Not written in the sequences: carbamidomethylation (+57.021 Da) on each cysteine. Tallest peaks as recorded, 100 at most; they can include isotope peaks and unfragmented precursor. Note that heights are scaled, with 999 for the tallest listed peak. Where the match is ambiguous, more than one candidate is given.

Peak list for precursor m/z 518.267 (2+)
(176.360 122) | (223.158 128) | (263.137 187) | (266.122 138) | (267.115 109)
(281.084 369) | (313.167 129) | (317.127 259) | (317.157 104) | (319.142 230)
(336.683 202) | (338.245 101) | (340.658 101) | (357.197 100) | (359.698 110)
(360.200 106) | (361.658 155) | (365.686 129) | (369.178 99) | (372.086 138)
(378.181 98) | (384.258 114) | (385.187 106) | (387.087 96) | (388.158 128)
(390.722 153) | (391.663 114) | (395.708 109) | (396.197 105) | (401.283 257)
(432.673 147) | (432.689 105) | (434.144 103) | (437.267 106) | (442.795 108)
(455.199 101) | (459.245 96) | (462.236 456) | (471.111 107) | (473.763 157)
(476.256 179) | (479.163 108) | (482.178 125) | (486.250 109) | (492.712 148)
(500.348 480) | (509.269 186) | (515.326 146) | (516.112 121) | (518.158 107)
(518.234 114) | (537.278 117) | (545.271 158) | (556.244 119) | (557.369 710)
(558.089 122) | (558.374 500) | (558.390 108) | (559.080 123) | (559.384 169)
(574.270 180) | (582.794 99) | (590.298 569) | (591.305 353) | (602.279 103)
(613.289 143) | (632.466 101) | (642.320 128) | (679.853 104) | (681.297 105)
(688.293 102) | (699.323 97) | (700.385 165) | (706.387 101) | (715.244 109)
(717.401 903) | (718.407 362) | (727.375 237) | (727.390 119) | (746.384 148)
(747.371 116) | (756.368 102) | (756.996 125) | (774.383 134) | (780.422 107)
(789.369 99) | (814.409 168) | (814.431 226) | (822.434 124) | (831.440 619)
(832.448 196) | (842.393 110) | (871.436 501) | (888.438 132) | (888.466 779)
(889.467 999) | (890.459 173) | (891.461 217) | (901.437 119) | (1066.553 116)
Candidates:
1. FGNCGVILR [99%]
Modifications: only the fixed ones
Elemental formula: C45H74N14O12S
Intensity explained: 34%
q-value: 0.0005
Precursor neutral mass: 1034.519 Da
Peak identities: [(717.401, "y6"), (888.466, "y8"), (557.369, "y5"), (831.440, "y7"), (871.436, "y8-NH3"), (558.374, "y5 iso1"), (500.348, "y4"), (718.407, "y6 iso1"), (317.127, "int(CGV)"), (401.283, "y3"), (319.142, "b3"), (814.431, "y7-NH3"), (832.448, "y7 iso1"), (509.269, "parent-H2O 2+"), (700.385, "y6-NH3"), (384.258, "y3-NH3"), (479.163, "b4")]

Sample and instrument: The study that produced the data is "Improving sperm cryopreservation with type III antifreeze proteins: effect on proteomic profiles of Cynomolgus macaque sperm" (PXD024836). The sample: organism: Macaca fascicularis; material: sperm. The protease here was trypsin. Acquisition instrument: timsTOF Pro.